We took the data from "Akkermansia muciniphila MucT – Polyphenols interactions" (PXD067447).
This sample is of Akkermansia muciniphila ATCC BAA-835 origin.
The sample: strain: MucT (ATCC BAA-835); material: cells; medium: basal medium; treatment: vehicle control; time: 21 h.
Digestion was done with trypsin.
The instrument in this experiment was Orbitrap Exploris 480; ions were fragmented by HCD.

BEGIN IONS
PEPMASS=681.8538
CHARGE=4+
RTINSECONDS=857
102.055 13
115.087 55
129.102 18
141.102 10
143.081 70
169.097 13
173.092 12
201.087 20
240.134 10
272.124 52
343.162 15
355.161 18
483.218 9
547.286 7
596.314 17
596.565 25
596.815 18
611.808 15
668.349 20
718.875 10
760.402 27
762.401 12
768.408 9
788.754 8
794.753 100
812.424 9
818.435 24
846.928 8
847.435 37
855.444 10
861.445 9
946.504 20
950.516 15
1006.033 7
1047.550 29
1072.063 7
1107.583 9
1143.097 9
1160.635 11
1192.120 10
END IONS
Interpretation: AAEAPAADQPKQEKEITVSPEQMKK
Conf.: 0.99
Close rivals: n/a
Elemental formula: C116H194N32O41S
Bonds covered: 12 of 24
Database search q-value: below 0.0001
From protein: Peptidyl-prolyl cis-trans isomerase (Amuc_1282, B2URM2)
Protein positions: 26-50
Residues the ladder does not order: D8-Q9, P10-E15, P20-K25
Fragment assignments: 794.753 is y21+++, 143.081 is b2+, 115.087 is a2+, 272.124 is b3+, 847.435 is y7+, 1047.550 is y9+, 760.402 is y6+, 818.435 is y22+++, 946.504 is y8+, 201.087 is int AE, 129.102 is y1-H2O+, 355.161 is int PEQ, 950.516 is y16++, 343.162 is b4+, 169.097 is int AP, 102.055 is immonium E, 173.092 is int AE-CO, 762.401 is y20+++, 1160.635 is y10+, 141.102 is int AP-CO, 240.134 is int APA, 483.218 is int PAADQ, 861.445 is y23+++, 1107.583 is y19++, 1143.097 is y20++, 1006.033 is y17-NH3++, 1072.063 is y18++